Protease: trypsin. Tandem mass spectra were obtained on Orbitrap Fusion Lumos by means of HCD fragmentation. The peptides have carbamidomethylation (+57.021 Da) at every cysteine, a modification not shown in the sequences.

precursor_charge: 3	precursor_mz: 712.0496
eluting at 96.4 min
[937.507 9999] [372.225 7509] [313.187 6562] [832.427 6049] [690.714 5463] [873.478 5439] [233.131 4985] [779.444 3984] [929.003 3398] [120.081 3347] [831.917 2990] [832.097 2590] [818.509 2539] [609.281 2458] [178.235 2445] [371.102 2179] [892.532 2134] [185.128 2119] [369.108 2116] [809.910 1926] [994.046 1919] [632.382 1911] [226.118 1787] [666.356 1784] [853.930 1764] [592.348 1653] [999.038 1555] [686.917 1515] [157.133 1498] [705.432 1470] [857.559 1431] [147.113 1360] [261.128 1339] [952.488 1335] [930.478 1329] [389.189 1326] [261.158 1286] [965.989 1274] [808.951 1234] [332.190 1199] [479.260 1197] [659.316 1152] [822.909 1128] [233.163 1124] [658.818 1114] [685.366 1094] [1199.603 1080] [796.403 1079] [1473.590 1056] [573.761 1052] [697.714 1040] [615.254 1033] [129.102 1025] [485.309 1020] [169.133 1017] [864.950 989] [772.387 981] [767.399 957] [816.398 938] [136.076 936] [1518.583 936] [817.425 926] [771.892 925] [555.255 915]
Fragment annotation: b16^2+ = 937.507; precursor-64^3+ = 690.714; y15^2+ = 873.478; a2 = 233.131; y16-17^2+ = 929.003; imm(F) = 120.081; y7 = 818.509; b10^2+ = 609.281; y17^2+ = 994.046; y5 = 592.348; y12^2+ = 686.917; y6 = 705.432; y1 = 147.113; b2 = 261.128; b3 = 389.189; y2 = 261.158; y14^2+ = 808.951; y3 = 332.190; y4 = 479.260; b11^2+ isotope = 659.316; b11^2+ = 658.818; b9^2+ = 573.761; b5-18 = 615.254; y1-18 = 129.102; y15-17^2+ = 864.950; b13^2+ isotope = 772.387; b13^2+ = 771.892
Candidates:
  M[Oxidation]LQEDELRDAVLLLFANK, very strong, 99%
Modified residues: oxidation on M1; Chemical formula: C94H156N24O30S; Calculated mass: 2133.1140 Da; Precursor error: +6.1 ppm; Intensity explained: 46%; Residues whose order the peaks leave open: D5-E6, L7-D9